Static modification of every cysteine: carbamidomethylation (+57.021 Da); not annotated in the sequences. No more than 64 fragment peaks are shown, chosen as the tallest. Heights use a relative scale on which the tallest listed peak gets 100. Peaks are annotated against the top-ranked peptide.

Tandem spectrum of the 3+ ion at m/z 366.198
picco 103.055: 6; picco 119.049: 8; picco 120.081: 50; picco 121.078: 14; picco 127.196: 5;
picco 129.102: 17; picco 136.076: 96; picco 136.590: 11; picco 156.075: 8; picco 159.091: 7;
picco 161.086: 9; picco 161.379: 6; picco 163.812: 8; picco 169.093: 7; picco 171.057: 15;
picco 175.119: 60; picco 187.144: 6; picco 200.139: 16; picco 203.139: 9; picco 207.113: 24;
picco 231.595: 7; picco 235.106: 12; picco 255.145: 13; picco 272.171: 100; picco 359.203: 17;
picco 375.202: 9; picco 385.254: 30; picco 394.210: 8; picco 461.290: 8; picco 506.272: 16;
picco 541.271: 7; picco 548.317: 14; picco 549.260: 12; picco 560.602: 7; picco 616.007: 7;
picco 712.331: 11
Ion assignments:
* 120.081 = imm(F)
* 136.076 = imm(Y)
* 136.590 = y2++
* 175.119 = y1
* 255.145 = y2-NH3
* 272.171 = y2
* 385.254 = y3
* 548.317 = y4
* 549.260 = b5
* 712.331 = b6
Candidate: TKGDFYIPR
ID confidence: 98%
Alternatives: nothing close
Modifications: none
Calculated mass: 1095.5713 Da
Residues the ladder does not order: T1-F5

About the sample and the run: The sample comes from Physcomitrium patens. Sample conditions: material: protonema; treatment: high light; time: 1 h; mixed genotypes: wild type background (plastid roGFP2 sensor line) and gr1 knockout. Protease for the digest: trypsin. Tandem mass spectra were obtained on Q Exactive by means of HCD fragmentation.